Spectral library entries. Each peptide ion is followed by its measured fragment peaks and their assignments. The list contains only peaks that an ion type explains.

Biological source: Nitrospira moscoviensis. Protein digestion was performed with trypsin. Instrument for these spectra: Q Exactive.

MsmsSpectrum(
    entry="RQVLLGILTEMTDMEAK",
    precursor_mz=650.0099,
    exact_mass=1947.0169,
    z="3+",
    peak_mz=[143.117,147.112,171.112,187.143,197.127,200.138,201.122,203.102,213.086,215.138,217.081,218.149,231.096,233.095,247.073,249.161,261.089,305.705,329.180,330.110,332.124,334.214,347.191,348.122,376.117,384.234,390.756,469.324,477.165,478.230,488.820,497.316,497.824,582.406,593.255,610.400,639.427,667.421,694.303,752.508,780.504,825.345,865.591,893.586,936.379,954.380,976.627,1055.434,1123.684,1168.526],
    int=[7,12,3,6,10,4,5,11,4,9,5,22,15,6,3,4,7,4,12,4,4,9,9,10,5,6,4,3,6,15,4,12,7,4,11,17,6,100,25,50,83,29,11,16,3,16,6,24,5,5],
    ann=["internal LG-28","y1","internal LG","internal LT-28","internal LT-18","y2-18","y2-17","internal TE-28","internal TE-18","internal LT","internal TD","y2","internal TE","internal MT","internal DM","b4^2","internal EM","b5^2","y3-18","internal MTD-18","internal MEA","b6^2","y3","internal MTD","internal DME","b3","b7^2","a4","internal EMTD","y4","b9-18^2","b4","b9^2","a5","y5","b5","a6","b6","y6","a7","b7","y7","a8","b8","y8-18","y8","b9-18","y9","b10","y10"]
)
Estimated probability: 99%

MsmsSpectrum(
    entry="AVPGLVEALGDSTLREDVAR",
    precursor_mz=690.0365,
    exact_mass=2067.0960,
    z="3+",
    peak_mz=[143.117,155.081,171.112,175.118,268.164,345.223,523.782,609.807,633.337,701.863,702.369,757.380,766.390,815.917,872.461,900.975,949.498,949.997],
    int=[24,100,15,37,64,48,59,18,18,23,26,23,73,58,23,48,25,34],
    ann=["a2","internal PG","b2","y1","b3","y3","y9^2","y11^2","y18^3","y13^2","y13^2 isotope","y14-18^2","y14^2","y15^2","y16^2","y17^2","y18^2","y18^2 isotope"]
)
Estimated probability: 99%

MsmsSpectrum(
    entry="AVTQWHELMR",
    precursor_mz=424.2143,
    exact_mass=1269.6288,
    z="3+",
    peak_mz=[101.071,104.053,110.071,112.087,143.117,158.092,159.091,171.112,175.118,548.279,685.334,871.414],
    int=[10,25,64,14,58,12,86,12,100,16,18,12],
    ann=["imm. Q","imm. M","imm. H","imm. R-17","a2","y1-17","imm. W","b2","y1","y4","y5","y6"]
)
Estimated probability: 99%

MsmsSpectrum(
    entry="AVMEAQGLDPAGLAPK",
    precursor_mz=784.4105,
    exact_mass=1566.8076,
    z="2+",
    peak_mz=[129.101,143.117,147.112,171.112,244.164,282.180,302.151,315.202,332.124,410.237,431.195,653.396,938.520,1049.550,1137.617],
    int=[51,100,44,79,29,38,18,29,24,27,19,70,28,18,23],
    ann=["y1-18","a2","y1","b2","y2","internal LAP","b3","y3","internal MEA","internal PAGLA","b4","y7","y10","y11-17","y12"]
)
Estimated probability: 99%

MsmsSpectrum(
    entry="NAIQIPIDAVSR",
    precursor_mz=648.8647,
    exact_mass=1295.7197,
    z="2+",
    peak_mz=[101.071,158.092,175.118,186.086,299.169,326.170,397.203,432.251,757.416,870.490,998.547],
    int=[38,40,55,59,55,8,9,36,100,21,24],
    ann=["imm. Q","a2","y1","b2","b3","internal PID","internal PIDA","y4","y7","y8","y9"]
)
Estimated probability: 99%